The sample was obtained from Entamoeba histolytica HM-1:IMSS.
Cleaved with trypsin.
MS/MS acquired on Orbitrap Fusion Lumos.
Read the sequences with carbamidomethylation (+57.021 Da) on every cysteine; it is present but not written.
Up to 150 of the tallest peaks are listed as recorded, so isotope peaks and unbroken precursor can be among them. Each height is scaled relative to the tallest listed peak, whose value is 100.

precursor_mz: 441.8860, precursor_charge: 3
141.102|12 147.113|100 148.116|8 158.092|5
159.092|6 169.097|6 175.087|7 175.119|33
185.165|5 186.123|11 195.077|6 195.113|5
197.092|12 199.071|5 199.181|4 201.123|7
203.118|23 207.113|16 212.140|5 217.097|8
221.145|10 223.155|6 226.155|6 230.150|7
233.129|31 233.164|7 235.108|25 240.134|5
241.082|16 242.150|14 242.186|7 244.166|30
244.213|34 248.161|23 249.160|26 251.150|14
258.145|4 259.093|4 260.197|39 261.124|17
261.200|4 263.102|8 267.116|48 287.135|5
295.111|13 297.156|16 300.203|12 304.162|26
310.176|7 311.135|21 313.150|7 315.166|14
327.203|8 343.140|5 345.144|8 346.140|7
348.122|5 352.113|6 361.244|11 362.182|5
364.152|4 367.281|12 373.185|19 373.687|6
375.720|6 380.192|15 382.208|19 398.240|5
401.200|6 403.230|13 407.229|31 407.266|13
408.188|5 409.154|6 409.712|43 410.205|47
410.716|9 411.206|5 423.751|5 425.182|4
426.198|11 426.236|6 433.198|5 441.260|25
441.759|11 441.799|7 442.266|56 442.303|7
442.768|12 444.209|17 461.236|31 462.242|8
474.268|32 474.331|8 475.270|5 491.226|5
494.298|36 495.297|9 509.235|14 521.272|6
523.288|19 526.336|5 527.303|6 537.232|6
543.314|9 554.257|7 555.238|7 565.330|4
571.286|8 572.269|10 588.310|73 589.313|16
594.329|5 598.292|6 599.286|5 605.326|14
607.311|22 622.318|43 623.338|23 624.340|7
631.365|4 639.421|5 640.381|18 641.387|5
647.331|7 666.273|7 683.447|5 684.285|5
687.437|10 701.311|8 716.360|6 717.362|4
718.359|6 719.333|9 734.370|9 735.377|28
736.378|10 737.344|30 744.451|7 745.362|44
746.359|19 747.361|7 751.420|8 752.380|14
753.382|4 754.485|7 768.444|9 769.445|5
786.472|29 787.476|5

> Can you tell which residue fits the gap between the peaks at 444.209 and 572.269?
Gap: 128.060 | Match: glutamine (Q) | Residue mass: 128.059

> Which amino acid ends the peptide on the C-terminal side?
Lysine, K.

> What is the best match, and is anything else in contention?
KGEEQEESFIK [very high, 99%]

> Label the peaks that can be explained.
147.113  y1
148.116  y1 13C
169.097  b2-17
186.123  b2
242.186  y2-18
260.197  y2
261.200  y2 13C
297.156  b3-18
315.166  b3
346.140  internal ESF-18
364.152  internal ESF
407.266  y3
426.198  b4-18
444.209  b4
494.298  y4
495.297  y4 13C
554.257  b5-18
555.238  b5-17
572.269  b5
605.326  y5-18
623.338  y5
624.340  y5 13C
684.285  b6-17
701.311  b6
734.370  y6-18
752.380  y6
753.382  y6 13C
Likely interfering peptide: M[+15.9949]FNAVER, charge 2, m/z 441.71; its peaks: y1 175.119, b2 295.111, y2 304.162, y3 403.230, b3 409.154, y4 474.268, y5 588.310, y6 735.377